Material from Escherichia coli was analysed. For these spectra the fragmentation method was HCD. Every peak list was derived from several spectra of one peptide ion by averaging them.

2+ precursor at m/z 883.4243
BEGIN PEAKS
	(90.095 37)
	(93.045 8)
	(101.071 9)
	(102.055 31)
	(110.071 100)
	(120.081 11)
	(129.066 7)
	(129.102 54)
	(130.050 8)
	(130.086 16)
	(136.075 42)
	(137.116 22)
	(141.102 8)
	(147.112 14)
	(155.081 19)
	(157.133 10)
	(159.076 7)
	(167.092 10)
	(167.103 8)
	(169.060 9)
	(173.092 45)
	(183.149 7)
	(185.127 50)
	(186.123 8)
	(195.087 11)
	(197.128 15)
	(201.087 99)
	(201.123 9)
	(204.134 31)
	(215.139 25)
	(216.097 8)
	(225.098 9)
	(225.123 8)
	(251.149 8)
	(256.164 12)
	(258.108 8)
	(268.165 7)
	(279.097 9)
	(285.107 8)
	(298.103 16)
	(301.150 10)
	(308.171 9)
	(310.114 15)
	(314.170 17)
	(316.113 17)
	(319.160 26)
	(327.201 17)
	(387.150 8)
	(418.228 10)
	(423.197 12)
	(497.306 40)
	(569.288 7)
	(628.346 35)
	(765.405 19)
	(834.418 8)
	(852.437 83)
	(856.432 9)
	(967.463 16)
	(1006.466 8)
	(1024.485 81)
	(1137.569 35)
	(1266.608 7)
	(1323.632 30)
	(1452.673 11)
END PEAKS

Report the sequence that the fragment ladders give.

The precursor, m/z 883.4243 with charge state 2+, has neutral mass 1764.834 Da.

We read the y series from the C-terminus, starting from water plus a proton (19.018):
y1 185.127: +166.109 = R(+10.01)
y2 256.164: +71.037 = A
y3 327.201: +71.037 = A
y5 497.306: +170.105 = a gap, perhaps A + V, or G + L/I
y6 628.346: +131.040 = M
y7 765.405: +137.059 = H
y8 852.437: +87.032 = S
y9 967.463: +115.026 = D
y10 1024.485: +57.022 = G
y11 1137.569: +113.084 = L/I
y12 1266.608: +129.039 = E
y13 1323.632: +57.024 = G
y14 1452.673: +129.041 = E
From: last y ion; to: whole peptide (MH+); difference: 313.17 = an unresolved gap

b series (read from the N-terminus; start 1.007, a proton):
b2 201.087: +200.080 = a gap, perhaps A + E, or C + P
b3 314.170: +113.083 = L/I

Result: <200.080>LEGELGDSHM<170.105>AAR[Label:13C(6)15N(4)], incomplete where a mass is shown. Read L as L or I.

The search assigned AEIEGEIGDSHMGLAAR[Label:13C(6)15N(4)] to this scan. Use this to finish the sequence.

AE accounts for the 200.080 gap (calc. 200.080).
GL accounts for the 170.105 gap (calc. 170.106).
Its calculated mass is 1764.834 Da, and the precursor gives 1764.834.

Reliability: 0.99
Marked peaks: 102.06 immonium E | 110.07 immonium H | 173.09 a2 | 185.13 y1 | 201.09 b2 | 225.10 int. SH | 256.16 y2 | 298.10 int. EGE-H2O | 314.17 b3 | 316.11 int. EGE | 327.20 y3 | 497.31 y5 | 569.29 y11++ | 628.35 y6 | 765.41 y7 | 834.42 y8-H2O | 852.44 y8 | 967.46 y9 | 1006.47 y10-H2O | 1024.49 y10 | 1137.57 y11 | 1266.61 y12 | 1323.63 y13 | 1452.67 y14